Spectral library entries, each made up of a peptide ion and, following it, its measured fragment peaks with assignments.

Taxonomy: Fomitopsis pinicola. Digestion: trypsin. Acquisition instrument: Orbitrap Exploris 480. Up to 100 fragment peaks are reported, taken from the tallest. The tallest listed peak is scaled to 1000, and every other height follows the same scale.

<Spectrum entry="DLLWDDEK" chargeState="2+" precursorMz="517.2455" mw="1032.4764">
<masses>120.081 129.102 130.065 130.086 131.117 132.080 136.076 147.114 159.092 175.119 187.087 187.107 201.123 204.133 226.537 226.570 229.118 240.647 242.150 276.156 313.190 326.335 506.205 534.060 692.292 694.406 805.374</masses>
<heights>426 370 193 95 119 131 224 155 104 203 160 193 884 109 1000 542 327 83 95 212 82 92 141 83 296 92 203</heights>
<annotation>"" "y1-H2O" "" "y1-NH3" "" "" "" "y1" "imm(W)" "" "" "" "a2" "" "" "" "b2" "" "" "y2" "" "" "y4" "" "y5" "" "y6"</annotation>
</Spectrum>
Estimated confidence: very high, 99%

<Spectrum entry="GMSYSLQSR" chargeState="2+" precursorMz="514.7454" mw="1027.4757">
<masses>120.082 125.513 128.617 129.103 136.076 137.021 140.488 147.113 156.829 158.092 161.074 169.135 175.119 183.113 185.166 189.068 201.124 223.108 226.551 229.119 229.957 244.166 251.103 257.642 269.169 336.203 340.244 368.234 417.221 420.873 497.252 503.291 590.327 655.362 656.367 685.347 689.299 741.451 753.392 802.393 840.418 841.436</masses>
<heights>115 76 81 389 445 76 78 136 89 183 512 103 567 79 219 148 353 269 1000 175 117 138 97 164 203 272 110 106 129 121 165 169 648 114 146 119 265 91 239 262 696 270</heights>
<annotation>"" "" "" "" "imm(Y)" "" "" "" "" "y1-NH3" "a2" "" "y1" "" "" "b2" "" "" "" "" "" "" "" "" "" "" "" "" "" "" "" "y4" "y5" "" "" "" "" "" "y6" "" "y7" ""</annotation>
</Spectrum>
Estimated confidence: very high, 99%

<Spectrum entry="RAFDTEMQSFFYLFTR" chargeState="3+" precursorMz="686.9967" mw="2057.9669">
<masses>120.081 129.102 130.065 130.086 136.076 143.118 146.993 147.112 157.134 159.092 169.098 171.113 175.118 183.149 187.071 187.143 189.085 191.117 197.129 198.088 199.180 201.122 207.112 211.142 215.138 217.081 219.113 226.551 228.136 228.576 231.097 233.167 235.110 240.135 244.093 251.101 283.143 295.145 319.176 423.233 490.241 524.729 536.318 591.293 617.375 630.773 638.762 643.330 670.346 682.854 692.330 699.382 700.371 720.334 721.328 729.333 748.380 748.889 813.404 846.447 851.377 863.429 872.394 900.963 912.426 920.934 959.554 981.477 993.518 1048.450 1080.550 1191.592 1676.245</masses>
<heights>1000 114 54 34 307 62 32 50 47 72 40 33 185 80 36 31 48 214 43 43 95 46 34 43 41 37 77 681 49 32 39 39 60 37 49 44 35 34 42 42 58 40 51 55 33 31 36 36 43 58 49 96 68 184 81 37 92 103 66 125 58 179 67 44 59 211 42 59 71 55 140 42 38</heights>
<annotation>"imm(F)" "" "" "" "imm(Y)" "" "" "" "" "" "" "" "y1" "" "" "" "" "" "" "" "" "" "" "" "" "" "" "" "" "" "" "" "" "" "" "" "" "" "" "y3" "b4" "b9-H2O 2+" "y4" "b5" "" "" "" "" "" "" "a6" "y5" "" "b6" "" "" "" "" "" "y6" "b7" "" "" "" "" "" "" "" "y7" "b9-H2O" "y8" "y9-NH3" ""</annotation>
</Spectrum>
Estimated confidence: very high, 99%

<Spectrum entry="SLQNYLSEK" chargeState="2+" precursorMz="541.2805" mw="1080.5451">
<masses>120.081 129.102 130.086 136.076 143.118 147.113 173.128 175.119 175.462 183.113 187.144 197.128 201.123 203.118 207.113 215.140 226.551 235.108 253.118 267.117 270.146 271.552 288.156 295.112 322.142 344.031 359.203 363.189 405.919 406.169 456.322 476.272 509.284 512.099 620.308 639.335 676.315 696.344 717.376 753.383 787.445 816.427 833.404 864.415 881.433 934.525 982.471</masses>
<heights>183 136 52 118 44 150 1000 66 50 37 70 44 387 35 305 45 458 281 57 106 140 38 69 46 71 43 49 155 37 40 75 62 62 36 72 91 36 54 50 125 61 41 35 122 124 50 37</heights>
<annotation>"" "y1-H2O" "y1-NH3" "imm(Y)" "" "y1" "a2" "" "" "b2-H2O" "" "" "b2" "" "" "" "" "" "" "" "" "" "" "" "" "" "" "y3" "" "" "" "y4" "" "" "" "y5" "" "" "" "y6" "" "" "" "y7-NH3" "y7" "" ""</annotation>
</Spectrum>
Estimated confidence: very high, 99%